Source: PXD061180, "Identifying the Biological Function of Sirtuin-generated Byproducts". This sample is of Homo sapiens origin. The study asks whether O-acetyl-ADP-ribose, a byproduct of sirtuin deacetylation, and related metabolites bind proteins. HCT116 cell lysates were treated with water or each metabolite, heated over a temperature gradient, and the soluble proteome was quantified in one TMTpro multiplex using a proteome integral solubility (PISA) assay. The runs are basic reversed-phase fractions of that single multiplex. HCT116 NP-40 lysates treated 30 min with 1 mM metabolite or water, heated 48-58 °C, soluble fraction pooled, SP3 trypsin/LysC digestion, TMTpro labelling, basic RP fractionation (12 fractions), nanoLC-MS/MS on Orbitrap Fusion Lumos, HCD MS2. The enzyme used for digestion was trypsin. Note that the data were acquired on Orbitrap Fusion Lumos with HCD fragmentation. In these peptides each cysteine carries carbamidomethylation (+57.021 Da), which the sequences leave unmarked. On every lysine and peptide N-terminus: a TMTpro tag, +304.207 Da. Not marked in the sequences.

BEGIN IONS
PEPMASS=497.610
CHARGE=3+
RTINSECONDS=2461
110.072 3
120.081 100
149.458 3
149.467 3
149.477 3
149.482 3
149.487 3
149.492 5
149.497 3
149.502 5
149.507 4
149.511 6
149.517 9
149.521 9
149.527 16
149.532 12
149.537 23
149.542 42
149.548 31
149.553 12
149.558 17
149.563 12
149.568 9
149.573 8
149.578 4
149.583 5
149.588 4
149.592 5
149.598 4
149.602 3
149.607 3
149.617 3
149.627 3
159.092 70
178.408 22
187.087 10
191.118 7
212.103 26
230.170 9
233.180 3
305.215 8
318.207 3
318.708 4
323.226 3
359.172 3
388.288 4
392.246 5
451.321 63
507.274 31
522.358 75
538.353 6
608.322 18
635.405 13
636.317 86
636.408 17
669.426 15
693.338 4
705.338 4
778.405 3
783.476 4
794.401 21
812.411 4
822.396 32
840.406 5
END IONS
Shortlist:
#1 SDEWFAK (prob. 98%)
Mods: only the fixed ones
Calculated monoisotopic mass: 1489.8062 Da
Share of listed intensity explained: 55%
Cleavages seen: 6 of 6
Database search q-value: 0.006
Taxon: Homo sapiens
Measured neutral mass: 1489.808 Da
Peak assignments: y1 = 451.321, y2 = 522.358, y3 = 669.426, b1 = 392.246, b2 = 507.274, b3 = 636.317, b4 = 822.396, a3 = 608.322, a4 = 794.401, Imm-F = 120.081, Imm-W = 159.092, intact tag = 305.215